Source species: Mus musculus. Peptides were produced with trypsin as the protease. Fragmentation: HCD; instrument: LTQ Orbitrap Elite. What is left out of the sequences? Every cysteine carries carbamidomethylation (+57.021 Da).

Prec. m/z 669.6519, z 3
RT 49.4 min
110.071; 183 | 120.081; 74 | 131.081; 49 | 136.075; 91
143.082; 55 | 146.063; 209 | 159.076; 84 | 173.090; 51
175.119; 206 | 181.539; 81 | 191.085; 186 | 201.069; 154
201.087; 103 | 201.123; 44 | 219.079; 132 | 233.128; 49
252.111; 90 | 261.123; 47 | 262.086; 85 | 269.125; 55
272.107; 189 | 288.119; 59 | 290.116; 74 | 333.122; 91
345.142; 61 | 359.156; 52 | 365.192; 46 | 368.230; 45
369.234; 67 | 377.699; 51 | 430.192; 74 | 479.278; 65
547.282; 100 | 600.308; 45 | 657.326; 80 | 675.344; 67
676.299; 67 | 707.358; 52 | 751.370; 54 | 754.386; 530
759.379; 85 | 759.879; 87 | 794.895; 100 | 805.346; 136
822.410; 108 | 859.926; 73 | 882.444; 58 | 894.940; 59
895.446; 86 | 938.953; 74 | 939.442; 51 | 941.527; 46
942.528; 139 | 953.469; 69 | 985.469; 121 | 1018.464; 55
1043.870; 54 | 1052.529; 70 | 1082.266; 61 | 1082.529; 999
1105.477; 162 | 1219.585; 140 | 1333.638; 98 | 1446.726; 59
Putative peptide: MSAEAALNHPYFQSLGDR - 99%
Calculated mass: 2005.9316 Da | Share of listed intensity explained: 61% | Protein match: Cyclin-dependent kinase 18 (Cdk18, Q04899) | Residues: 391-408 | Organism: Mus musculus | Order taken from the database: M1-S2, S14-D17
Fragment ions: y9 1082.529, y1 175.119, b3-18 272.107, a2 191.085, immonium H 110.071, b2-18 201.069, y10 1219.585, b2 219.079, y8 985.469, y7 822.410, internal AE 201.087, y14^2+ 794.895, y5 547.282, y11 1333.638, immonium Y 136.075, internal NH 252.111, y13^2+ M+1 759.879, y16^2+ M+1 895.446, y13^2+ 759.379, internal SA 159.076, y6-18 657.326, immonium F 120.081, b3 290.116, y6 675.344, y12 1446.726, y16^2+ 894.940, internal SAE 288.119, internal AA 143.082, internal SAEA 359.156, internal AE-28 173.090, internal SA-28 131.081, internal PY-28 233.128, internal PY 261.123, internal LNH 365.192, internal SL 201.123